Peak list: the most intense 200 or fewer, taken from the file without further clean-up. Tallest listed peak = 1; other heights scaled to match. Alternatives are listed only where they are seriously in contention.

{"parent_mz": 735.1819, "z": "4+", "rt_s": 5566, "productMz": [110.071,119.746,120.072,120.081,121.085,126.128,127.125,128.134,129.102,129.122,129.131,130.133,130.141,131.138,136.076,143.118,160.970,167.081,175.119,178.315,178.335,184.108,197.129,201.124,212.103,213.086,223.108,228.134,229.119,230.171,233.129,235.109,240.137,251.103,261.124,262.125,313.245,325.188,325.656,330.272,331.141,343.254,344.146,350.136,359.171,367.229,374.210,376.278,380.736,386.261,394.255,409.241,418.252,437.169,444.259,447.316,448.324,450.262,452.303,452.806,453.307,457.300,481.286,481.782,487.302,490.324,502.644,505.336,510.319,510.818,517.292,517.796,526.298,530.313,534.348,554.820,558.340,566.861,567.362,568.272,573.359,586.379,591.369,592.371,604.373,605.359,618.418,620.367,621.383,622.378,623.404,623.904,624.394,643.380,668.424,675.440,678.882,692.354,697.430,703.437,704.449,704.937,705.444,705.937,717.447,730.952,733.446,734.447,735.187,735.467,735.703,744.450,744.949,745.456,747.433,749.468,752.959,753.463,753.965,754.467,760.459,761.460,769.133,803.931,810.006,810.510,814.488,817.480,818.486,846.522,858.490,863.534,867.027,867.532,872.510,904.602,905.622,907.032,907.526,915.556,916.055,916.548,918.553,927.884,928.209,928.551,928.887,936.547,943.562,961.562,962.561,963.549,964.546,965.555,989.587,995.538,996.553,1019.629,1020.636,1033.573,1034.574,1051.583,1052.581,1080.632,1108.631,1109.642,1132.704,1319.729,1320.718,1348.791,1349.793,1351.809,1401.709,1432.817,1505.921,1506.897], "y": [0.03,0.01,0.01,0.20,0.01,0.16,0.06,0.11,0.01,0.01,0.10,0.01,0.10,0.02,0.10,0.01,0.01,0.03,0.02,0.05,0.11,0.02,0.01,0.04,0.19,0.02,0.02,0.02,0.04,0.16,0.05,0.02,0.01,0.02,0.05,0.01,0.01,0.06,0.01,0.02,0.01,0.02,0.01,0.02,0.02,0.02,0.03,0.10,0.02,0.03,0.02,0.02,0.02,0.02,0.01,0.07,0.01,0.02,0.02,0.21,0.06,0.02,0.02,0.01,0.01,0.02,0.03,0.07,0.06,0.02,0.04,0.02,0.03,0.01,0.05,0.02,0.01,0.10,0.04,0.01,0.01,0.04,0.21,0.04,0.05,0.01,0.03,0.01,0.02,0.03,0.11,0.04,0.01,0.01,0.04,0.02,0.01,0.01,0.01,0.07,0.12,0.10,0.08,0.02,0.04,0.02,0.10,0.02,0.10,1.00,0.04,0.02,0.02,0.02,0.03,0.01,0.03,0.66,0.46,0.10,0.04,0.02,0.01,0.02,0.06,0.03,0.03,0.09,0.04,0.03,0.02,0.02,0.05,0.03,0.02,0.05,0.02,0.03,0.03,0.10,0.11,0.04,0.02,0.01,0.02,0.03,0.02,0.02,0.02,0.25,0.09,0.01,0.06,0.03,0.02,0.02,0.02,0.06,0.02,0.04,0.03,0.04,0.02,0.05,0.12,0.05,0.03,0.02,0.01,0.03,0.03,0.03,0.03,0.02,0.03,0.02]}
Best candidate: FK(tmt)LDLDFPNLPYLLDGK(tmt)NK(tmt), probability 0.99
Mods: a TMT 6/10/11-plex tag on K2, a TMT 6/10/11-plex tag on K17 and a TMT 6/10/11-plex tag on K19
Chemical formula: C131[13C]12H224N27[15N]3O35
Calculated mass: 2936.6984 Da
Precursor mass error: +0.0 ppm
Bond coverage: 15 of 18
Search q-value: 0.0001
Source protein: Glutathione S-transferase Mu 3 (GSTM3, P21266)
Protein positions: 55-73
Protein's organism: Homo sapiens
Order not shown by the fragments: F1-K2, L5-D6, G16-K17
Labelled peaks: 120.081 imm(F) | 121.085 imm(F) isotope | 126.128 reporter | 127.125 reporter | 128.134 reporter | 129.131 reporter | 130.133 reporter | 130.141 reporter | 131.138 reporter | 136.076 imm(Y) | 184.108 PN-CO internal | 201.124 LD-CO internal | 212.103 PN internal | 228.134 NL internal | 229.119 LD internal | 230.171 intact tag | 233.129 PY-CO internal | 261.124 PY internal | 262.125 PY internal isotope | 325.188 PNL internal | 344.146 DLD internal | 359.171 FPN internal | 367.229 b4++ | 374.210 LPY internal | 376.278 y1 | 452.806 y4++ | 453.307 y4++ isotope | 481.286 b6++ | 490.324 y2 | 502.644 y9+++ | 505.336 b2 | 510.319 y5++ | 510.818 y5++ isotope | 554.820 b7++ | 566.861 y6++ | 567.362 y6++ isotope | 586.379 K(tmt)LD internal | 618.418 b3 | 623.404 y7++ | 623.904 y7++ isotope | 704.937 y8++ | 705.444 y8++ isotope | 733.446 b4 | 734.447 b4 isotope | 735.187 precursor++++ | 744.450 y9-H2O++ | 744.949 y9-H2O++ isotope | 745.456 y9-H2O++ 2nd isotope | 753.463 y9++ | 753.965 y9++ isotope | 754.467 y9++ 2nd isotope | 810.006 y10++ | 810.510 y10++ isotope | 867.027 y11++ | 867.532 y11++ isotope | 904.602 y4 | 915.556 y12++ | 916.055 y12++ isotope | 961.562 b6 | 962.561 b6 isotope | 1019.629 y5 | 1020.636 y5 isotope | 1080.632 a7 | 1108.631 b7 | 1109.642 b7 isotope | 1319.729 b9 | 1432.817 b10 | 1505.921 y9

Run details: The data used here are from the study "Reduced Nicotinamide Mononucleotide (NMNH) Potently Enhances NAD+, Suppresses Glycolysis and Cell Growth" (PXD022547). Source organism: Homo sapiens. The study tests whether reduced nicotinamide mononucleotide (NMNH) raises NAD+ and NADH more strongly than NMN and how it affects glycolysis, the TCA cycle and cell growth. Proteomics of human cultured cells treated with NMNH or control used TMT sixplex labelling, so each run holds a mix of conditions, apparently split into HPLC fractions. Digestion was done with trypsin. Instrument: Orbitrap Fusion Lumos, HCD.